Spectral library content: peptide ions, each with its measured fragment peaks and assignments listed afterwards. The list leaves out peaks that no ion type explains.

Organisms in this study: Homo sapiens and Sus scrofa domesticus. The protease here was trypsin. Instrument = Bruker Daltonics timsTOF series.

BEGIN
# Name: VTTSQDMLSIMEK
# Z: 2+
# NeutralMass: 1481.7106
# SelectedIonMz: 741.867
284.156 48.33 = b(3)-18; 331.122 13.44 = int SQD; 407.199 50.91 = y(3); 462.167 18.13 = int SQDM; 607.309 100.00 = y(5); 632.801 13.44 = y(11)-18^2; 633.302 29.92 = y(11)-17^2; 641.805 63.92 = y(11)^2;
720.392 56.95 = y(6); 733.355 14.35 = parent-17^2; 763.323 18.59 = b(7); 851.445 43.37 = y(7); 876.408 31.13 = b(8); 966.464 68.57 = y(8); 1094.516 25.99 = y(9)
END
Assignment confidence: secure, 99%

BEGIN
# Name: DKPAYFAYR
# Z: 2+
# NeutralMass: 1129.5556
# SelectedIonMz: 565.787
382.176 2.10 = int AYF; 409.216 6.80 = y(3); 444.224 42.82 = y(7)^2; 556.287 10.58 = y(4); 556.777 4.16 = parent-18^2; 557.270 1.64 = parent-17^2; 705.330 3.49 = b(6)-17; 719.360 19.10 = y(5);
790.392 24.22 = y(6); 887.444 100.00 = y(7)
END
Assignment confidence: secure, 99%

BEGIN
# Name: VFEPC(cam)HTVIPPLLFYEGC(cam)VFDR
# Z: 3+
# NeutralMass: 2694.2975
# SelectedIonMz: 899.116
376.188 15.17 = b(3); 421.282 24.79 = int IPPL; 437.211 15.67 = y(3); 536.282 6.63 = y(4); 542.271 9.18 = b(9)^2; 568.349 21.61 = int PPLLF; 590.797 32.06 = b(10)^2; 595.269 10.71 = int PC(cam)HTV;
639.324 8.80 = b(11)^2; 695.865 33.79 = b(12)^2; 696.312 22.69 = y(5); 708.356 14.21 = int PC(cam)HTVI; 752.410 67.68 = b(13)^2; 753.340 63.82 = y(6); 806.898 100.00 = y(13)^2; 825.942 36.33 = b(14)^2;
882.379 60.30 = y(7); 970.456 19.57 = b(8); 1045.444 48.19 = y(8); 1083.532 63.28 = b(9); 1162.580 6.25 = b(10)-18; 1192.516 11.98 = y(9)
END
Assignment confidence: secure, 99%

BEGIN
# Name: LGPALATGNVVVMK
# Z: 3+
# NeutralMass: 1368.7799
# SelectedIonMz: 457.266
226.117 25.78 = int GPA; 268.162 16.43 = b(3); 278.156 16.99 = y(2); 377.224 20.96 = y(3); 434.273 37.40 = b(5)-18; 452.286 49.85 = b(5); 476.291 40.80 = y(4); 523.327 25.78 = b(6);
575.356 48.44 = y(5); 591.338 45.34 = y(12)-18^2; 663.378 16.99 = b(8)-18; 689.406 42.21 = y(6); 746.422 100.00 = y(7); 778.406 17.29 = b(9)-17; 847.472 16.71 = y(8)
END
Assignment confidence: secure, 99%